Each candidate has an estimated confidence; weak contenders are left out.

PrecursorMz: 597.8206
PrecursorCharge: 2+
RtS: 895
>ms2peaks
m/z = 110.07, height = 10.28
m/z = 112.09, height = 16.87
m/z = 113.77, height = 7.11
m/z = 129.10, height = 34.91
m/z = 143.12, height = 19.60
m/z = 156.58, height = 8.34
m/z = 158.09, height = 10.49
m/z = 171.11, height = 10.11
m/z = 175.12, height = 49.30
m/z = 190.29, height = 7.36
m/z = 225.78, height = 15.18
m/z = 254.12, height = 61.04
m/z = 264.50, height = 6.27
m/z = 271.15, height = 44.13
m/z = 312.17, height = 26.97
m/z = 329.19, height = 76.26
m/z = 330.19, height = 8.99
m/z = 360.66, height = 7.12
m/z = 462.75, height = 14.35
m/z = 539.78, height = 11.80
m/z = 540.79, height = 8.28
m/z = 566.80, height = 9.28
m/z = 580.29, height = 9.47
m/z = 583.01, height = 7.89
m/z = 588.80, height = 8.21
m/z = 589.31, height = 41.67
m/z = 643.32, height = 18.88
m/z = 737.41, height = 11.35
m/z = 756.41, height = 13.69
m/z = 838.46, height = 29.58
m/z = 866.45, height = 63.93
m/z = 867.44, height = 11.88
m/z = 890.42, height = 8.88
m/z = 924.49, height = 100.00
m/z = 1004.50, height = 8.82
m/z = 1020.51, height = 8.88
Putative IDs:
1. NRPALGQEPGR - firm
Modified residues: none
Theoretical neutral mass: 1193.6265 Da
Precursor mass error: +0.1 ppm
Explained intensity: 77%
Bond coverage: 7 of 10
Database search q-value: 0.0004
Observed mass: 1193.627 Da
Order not shown by the fragments: P3-A4, G6-Q7, P9-G10
Ions assigned: 112.09 = imm(R-NH3); 143.12 = int(LG-CO); 158.09 = y1-NH3; 171.11 = int(LG); 175.12 = y1; 254.12 = b2-NH3; 271.15 = b2; 312.17 = y3-NH3; 329.19 = y3; 462.75 = y9++; 540.79 = y10++; 589.31 = prec-NH3++; 643.32 = y6; 737.41 = b7; 756.41 = y7; 838.46 = a8; 866.45 = b8; 924.49 = y9; 1020.51 = b10

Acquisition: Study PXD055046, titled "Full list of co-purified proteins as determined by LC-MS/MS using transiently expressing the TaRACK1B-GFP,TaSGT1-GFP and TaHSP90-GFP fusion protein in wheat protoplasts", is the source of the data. Material from Triticum aestivum was analysed. Conditions of this sample: material: protoplasts; genotype: transient expression of TaSGT1-GFP; treatment: bait TaSGT1-GFP; time: 16 h after transfection; extract: immunoprecipitation eluate. Proteolysis was carried out with trypsin. Which fragmentation method? HCD.